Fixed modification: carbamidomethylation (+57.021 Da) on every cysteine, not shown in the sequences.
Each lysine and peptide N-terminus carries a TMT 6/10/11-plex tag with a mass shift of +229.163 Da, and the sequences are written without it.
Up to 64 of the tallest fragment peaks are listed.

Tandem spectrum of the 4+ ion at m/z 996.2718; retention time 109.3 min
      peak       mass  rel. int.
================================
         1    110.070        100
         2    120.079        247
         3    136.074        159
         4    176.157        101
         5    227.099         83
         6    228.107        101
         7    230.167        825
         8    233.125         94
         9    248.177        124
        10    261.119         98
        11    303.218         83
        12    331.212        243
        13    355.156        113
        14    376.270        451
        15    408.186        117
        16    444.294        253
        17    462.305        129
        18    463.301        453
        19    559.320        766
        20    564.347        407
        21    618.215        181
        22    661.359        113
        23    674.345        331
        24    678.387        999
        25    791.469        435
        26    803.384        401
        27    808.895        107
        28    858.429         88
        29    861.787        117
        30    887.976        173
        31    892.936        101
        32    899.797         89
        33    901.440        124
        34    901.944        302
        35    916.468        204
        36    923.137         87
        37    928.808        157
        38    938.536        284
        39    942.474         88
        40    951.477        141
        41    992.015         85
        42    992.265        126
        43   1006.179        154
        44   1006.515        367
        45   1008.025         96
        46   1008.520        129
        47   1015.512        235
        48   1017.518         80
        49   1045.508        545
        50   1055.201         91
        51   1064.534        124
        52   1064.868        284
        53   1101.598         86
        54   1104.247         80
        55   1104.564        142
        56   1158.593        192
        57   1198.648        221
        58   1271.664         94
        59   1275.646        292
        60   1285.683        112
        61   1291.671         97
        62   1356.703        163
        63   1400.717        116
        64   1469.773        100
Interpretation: TLN(deam)DELEIIEGMKFDRGYISPYFINTSK (secure)
Mods: deamidation on N3; Calculated monoisotopic mass: 3981.1054 Da; Explained intensity: 74%; Bond coverage: 20 of 27; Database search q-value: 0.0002; Precursor neutral mass: 3981.058 Da; Order not shown by the fragments: G11-D15, R16-I19
What each peak is: 120.08 is immonium F | 136.07 is immonium Y | 230.17 is cleaved tag | 233.13 is PY-CO internal | 261.12 is PY internal | 303.22 is a1 | 331.21 is b1 | 376.27 is y1 | 408.19 is PYF internal | 444.29 is b2 | 463.30 is y2 | 559.32 is b3 | 564.35 is y3 | 661.36 is y4-NH3 | 674.35 is b4 | 678.39 is y4 | 791.47 is y5 | 803.38 is b5 | 887.98 is y13²⁺ | 899.80 is b19³⁺ | 916.47 is b6 | 928.81 is b20³⁺ | 938.54 is y6 | 992.02 is precursor-NH3⁴⁺ | 992.27 is precursor-NH3⁴⁺ isotope | 1015.51 is b22³⁺ | 1017.52 is a7 | 1045.51 is b7 | 1064.53 is b23³⁺ | 1064.87 is b23³⁺ isotope | 1101.60 is y7 | 1104.56 is b15²⁺ | 1158.59 is b8 | 1198.65 is y8 | 1271.66 is b9 | 1285.68 is y9 | 1291.67 is y18²⁺ | 1400.72 is b10

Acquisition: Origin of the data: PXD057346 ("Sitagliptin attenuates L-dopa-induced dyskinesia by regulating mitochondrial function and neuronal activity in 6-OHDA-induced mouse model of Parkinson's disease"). The sample was taken from Mus musculus. Recorded for this sample: run type: fraction series; material: striatum; mixed conditions: vehicle + L-dopa and sitagliptin + L-dopa; fraction: fraction 09. The protease used was trypsin. Instrument = Orbitrap Exploris 240; fragmentation = HCD.